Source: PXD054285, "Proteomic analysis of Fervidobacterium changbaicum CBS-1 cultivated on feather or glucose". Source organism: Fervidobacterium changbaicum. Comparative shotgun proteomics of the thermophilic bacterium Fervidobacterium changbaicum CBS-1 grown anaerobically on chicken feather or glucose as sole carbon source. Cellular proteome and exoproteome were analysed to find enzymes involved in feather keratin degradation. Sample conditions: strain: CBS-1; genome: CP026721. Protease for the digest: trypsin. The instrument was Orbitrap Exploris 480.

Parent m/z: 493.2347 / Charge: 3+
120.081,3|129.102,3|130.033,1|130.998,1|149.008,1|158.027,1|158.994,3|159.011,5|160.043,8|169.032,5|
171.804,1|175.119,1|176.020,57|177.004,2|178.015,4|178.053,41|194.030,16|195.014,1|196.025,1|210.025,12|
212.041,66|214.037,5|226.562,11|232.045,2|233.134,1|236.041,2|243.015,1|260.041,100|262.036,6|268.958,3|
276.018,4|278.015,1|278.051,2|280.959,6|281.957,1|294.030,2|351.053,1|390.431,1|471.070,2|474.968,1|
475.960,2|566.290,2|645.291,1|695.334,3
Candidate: HHLM(ox)TFEEYVR
Probability correct: 90%
Competing matches: none
Modified residues: oxidation on M4
Formula: C66H96N18O19S
Calculated mass: 1476.6820 Da
Precursor error: +0.2 ppm
Share of listed intensity explained: 2%
Bond coverage: 3 of 10
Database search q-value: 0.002
Neutral mass: 1476.682 Da
Order not fixed by the main ion series: H1-F6, E8-V10
What each peak is:
120.081  imm. F
175.119  y1
566.290  y4
695.334  y5